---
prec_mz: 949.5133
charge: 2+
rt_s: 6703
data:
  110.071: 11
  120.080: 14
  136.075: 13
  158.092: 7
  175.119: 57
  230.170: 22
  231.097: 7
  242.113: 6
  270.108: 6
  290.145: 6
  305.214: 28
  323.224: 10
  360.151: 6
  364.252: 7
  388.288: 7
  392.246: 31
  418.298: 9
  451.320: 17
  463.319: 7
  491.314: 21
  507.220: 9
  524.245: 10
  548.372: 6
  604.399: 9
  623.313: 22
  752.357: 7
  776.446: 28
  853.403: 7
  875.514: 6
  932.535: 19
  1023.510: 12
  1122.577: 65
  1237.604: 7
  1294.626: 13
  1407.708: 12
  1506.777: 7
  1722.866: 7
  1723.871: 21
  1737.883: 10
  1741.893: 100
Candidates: {"(+304.21)-SVLGDVGITEVFSDR": 0.99}
Mods: a TMTpro tag on the N-terminus; Matched intensity: 63%; Cleavages seen: 13 of 14; Protein match: Alpha-1-antiproteinase (SERPINA1, P34955); Residues: 323-337; Protein's organism: Bos taurus; Precursor neutral mass: 1897.012 Da
Explained peaks: 120.080 F immonium, 158.092 y1-NH3, 175.119 y1, 231.097 int(TE), 290.145 y2, 305.214 intact tag, 360.151 y3-NH3, 364.252 a1, 392.246 b1, 463.319 a2, 491.314 b2, 507.220 y4-NH3, 524.245 y4, 604.399 b3, 623.313 y5, 752.357 y6, 776.446 b5, 853.403 y7, 875.514 b6, 932.535 b7, 1023.510 y9, 1122.577 y10, 1237.604 y11, 1294.626 y12, 1407.708 y13, 1506.777 y14

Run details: Sample: Mus musculus. The sample: material: chondrocytes; extract: total protein (unenriched); fraction: 03. The protein sample was treated with trypsin for digestion. The experiment used Orbitrap Fusion Lumos as its mass spectrometer.